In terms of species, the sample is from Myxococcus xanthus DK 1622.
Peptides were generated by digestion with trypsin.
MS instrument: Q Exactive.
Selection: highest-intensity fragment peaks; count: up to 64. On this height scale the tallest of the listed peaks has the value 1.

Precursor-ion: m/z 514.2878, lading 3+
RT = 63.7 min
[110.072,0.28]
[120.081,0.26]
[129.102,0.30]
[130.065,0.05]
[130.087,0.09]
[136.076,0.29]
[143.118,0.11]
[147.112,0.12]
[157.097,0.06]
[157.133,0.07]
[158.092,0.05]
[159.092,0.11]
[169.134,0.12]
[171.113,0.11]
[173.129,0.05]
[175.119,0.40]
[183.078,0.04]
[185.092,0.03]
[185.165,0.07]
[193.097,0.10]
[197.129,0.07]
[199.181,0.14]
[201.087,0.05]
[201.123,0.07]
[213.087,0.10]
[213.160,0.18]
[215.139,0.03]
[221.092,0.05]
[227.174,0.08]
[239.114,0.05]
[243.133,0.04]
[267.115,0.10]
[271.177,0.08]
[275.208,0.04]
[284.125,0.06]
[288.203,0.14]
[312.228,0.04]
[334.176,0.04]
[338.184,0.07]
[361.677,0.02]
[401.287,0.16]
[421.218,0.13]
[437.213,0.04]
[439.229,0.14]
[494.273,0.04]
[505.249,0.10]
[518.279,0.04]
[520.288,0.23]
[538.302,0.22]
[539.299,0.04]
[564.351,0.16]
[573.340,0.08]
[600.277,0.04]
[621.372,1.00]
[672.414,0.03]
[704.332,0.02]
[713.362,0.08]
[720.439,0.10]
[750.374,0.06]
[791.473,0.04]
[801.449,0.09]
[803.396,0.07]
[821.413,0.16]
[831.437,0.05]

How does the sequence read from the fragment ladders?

The precursor sits at m/z 514.2878 with charge 3+, so the neutral mass is 1539.842 Da.

For the y series, read from the C-terminus and start from water plus a proton (19.018):
y1 175.119: +156.101 = R
y2 288.203: +113.084 = L/I
y3 401.287: +113.084 = L/I
y4 564.351: +163.064 = Y
y5 621.372: +57.021 = G
y6 720.439: +99.067 = V
y7 791.473: +71.034 = A
From the last y ion to the whole peptide (MH+): 749.38 = unidentified residues

b series, N-terminal end first, starting from the mass of a proton (1.007):
b2 201.123: +200.116 = tentatively L/I + S, or T + V, order unknown
b3 338.184: +137.061 = H
b4 439.229: +101.045 = T
b5 538.302: +99.073 = V
b7 750.374: +212.072 = tentatively D + P, order unknown
b8 821.413: +71.039 = A

The steps fix <gap 200.116>HTV<gap 212.072>AVGYLLR, where a mass stands for residues that they leave open. L is written for L/I.

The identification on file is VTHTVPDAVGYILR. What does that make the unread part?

200.116: VT, 200.116 by calculation
212.072: PD, 212.080 by calculation
Peptide mass: 1539.841 Da (calculated).

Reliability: 0.99
Peak identities: 621.37 is y5; 175.12 is y1; 129.10 is int(VG-CO); 136.08 is Imm-Y; 110.07 is Imm-H; 520.29 is b5-H2O; 538.30 is b5; 821.41 is b8; 564.35 is y4; 401.29 is y3; 288.20 is y2; 199.18 is int(IL-CO); 439.23 is b4; 421.22 is b4-H2O; 169.13 is int(VP-CO); 143.12 is int(AV-CO); 171.11 is int(AV); 213.09 is int(PD); 193.10 is int(GY-CO); 720.44 is y6; 271.18 is y2-NH3; 227.17 is int(IL); 803.40 is b8-H2O; 201.12 is b2; 197.13 is int(VP); 338.18 is b3; 157.10 is int(VG); 750.37 is b7; 284.13 is int(PDA); 239.11 is int(TH); 158.09 is y1-NH3; 173.13 is a2; 221.09 is int(GY); 791.47 is y7; 334.18 is int(GYI); 185.09 is int(PD-CO)